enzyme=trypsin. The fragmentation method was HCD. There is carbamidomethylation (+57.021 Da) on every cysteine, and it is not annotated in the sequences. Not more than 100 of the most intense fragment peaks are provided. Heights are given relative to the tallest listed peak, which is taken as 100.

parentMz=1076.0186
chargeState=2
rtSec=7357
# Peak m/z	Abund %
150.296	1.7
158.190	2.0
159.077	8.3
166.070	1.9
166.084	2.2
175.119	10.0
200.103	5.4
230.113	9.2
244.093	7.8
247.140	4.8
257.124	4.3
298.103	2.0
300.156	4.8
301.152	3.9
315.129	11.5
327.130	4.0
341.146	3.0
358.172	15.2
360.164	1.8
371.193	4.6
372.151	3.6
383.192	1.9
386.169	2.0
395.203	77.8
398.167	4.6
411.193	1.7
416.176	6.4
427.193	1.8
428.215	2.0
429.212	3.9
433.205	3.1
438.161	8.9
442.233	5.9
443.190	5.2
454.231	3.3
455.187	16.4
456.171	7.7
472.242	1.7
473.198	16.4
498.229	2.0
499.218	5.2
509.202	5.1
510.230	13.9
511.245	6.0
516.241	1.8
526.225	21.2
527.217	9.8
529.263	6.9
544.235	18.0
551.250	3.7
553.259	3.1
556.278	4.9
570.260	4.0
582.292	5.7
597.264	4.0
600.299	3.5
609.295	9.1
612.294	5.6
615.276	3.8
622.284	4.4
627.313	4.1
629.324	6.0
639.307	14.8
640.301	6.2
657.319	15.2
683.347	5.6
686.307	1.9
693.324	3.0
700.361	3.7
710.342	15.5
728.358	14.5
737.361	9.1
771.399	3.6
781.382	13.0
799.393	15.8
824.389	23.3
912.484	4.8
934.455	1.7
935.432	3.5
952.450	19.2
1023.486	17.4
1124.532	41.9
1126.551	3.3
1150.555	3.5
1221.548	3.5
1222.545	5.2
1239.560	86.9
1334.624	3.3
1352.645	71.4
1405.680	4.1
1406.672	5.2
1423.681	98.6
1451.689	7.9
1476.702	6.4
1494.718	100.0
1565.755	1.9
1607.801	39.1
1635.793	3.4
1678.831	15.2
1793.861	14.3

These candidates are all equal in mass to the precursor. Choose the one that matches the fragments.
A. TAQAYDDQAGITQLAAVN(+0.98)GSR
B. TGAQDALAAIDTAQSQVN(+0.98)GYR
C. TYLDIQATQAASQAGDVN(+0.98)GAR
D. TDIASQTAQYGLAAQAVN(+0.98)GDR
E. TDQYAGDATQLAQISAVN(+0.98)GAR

Candidate B.

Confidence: confident, 99%
Fragment ions:
b2	159.077
y1	175.119
internal AQ	200.103
b3	230.113
internal QD	244.093
internal GAQ	257.124
internal DAL	300.156
internal TAQ	301.152
internal AQD	315.129
b4-NH3	341.146
b4	358.172
internal DALA	371.193
internal GAQD	372.151
internal AQDA	386.169
y3	395.203
internal DTAQ	416.176
internal QDAL	428.215
b5-H2O	455.187
b5-NH3	456.171
b5	473.198
y4	510.230
a6	516.241
b6-H2O	526.225
b6	544.235
y5	609.295
a7	629.324
b7-H2O	639.307
b7	657.319
a8	700.361
b8-H2O	710.342
b8	728.358
y6	737.361
a9	771.399
b9-H2O	781.382
b9	799.393
y7	824.389
b10	912.484
y8	952.450
y9	1023.486
y10	1124.532
y11-H2O	1221.548
y11-H2O isotope	1222.545
y11	1239.560
y12-H2O	1334.624
y12	1352.645
y13-H2O	1405.680
y13-H2O isotope	1406.672
y13	1423.681
y14-H2O	1476.702
y14	1494.718
y15	1607.801
y16	1678.831
y17	1793.861